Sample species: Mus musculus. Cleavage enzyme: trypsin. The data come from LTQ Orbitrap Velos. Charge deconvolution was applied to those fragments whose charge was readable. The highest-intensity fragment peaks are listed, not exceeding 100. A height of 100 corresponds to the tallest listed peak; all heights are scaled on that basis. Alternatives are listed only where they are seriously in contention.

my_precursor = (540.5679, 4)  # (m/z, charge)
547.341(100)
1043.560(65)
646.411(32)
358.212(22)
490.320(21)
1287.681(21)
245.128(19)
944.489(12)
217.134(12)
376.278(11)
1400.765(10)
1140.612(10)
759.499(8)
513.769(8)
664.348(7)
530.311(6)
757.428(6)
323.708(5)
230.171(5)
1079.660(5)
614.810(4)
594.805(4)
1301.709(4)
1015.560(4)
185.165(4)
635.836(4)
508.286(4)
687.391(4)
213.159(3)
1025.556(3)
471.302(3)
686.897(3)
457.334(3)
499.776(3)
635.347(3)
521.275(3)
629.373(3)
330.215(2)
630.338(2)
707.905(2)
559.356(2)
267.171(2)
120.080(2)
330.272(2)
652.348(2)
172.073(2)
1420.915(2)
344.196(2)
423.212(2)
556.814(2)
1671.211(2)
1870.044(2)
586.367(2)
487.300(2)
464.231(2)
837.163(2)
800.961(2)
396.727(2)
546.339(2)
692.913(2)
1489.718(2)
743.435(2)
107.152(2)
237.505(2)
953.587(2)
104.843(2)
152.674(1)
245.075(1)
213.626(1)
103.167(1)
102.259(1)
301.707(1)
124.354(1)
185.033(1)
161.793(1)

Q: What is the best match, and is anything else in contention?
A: VK[+229.1629]EDENVPFLLVGNK[+229.1629] [confident]

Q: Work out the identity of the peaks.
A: y1+ = 376.278, y2+ = 490.320, y3+ = 547.341, y4+ = 646.411, y4++ = 323.708, y5+ = 759.499, b2+ = 457.334, b6+ = 944.489, b7+ = 1043.560, b8+ = 1140.612, b9+ = 1287.681, b10+ = 1400.765, b11++ = 757.428, y3-NH3+ = 530.311, b6-NH3++ = 464.231, b7-H2O+ = 1025.556, b7-NH3++ = 513.769, b9-NH3++ = 635.836, a7+ = 1015.560, GN internal = 172.073, LV-CO internal = 185.165, LV internal = 213.159, PF-CO internal = 217.134, PF internal = 245.128, VPF internal = 344.196, PFL internal = 358.212, F immonium = 120.080, whole tag = 230.171

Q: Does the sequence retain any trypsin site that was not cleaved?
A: Uncut after K2; total 1.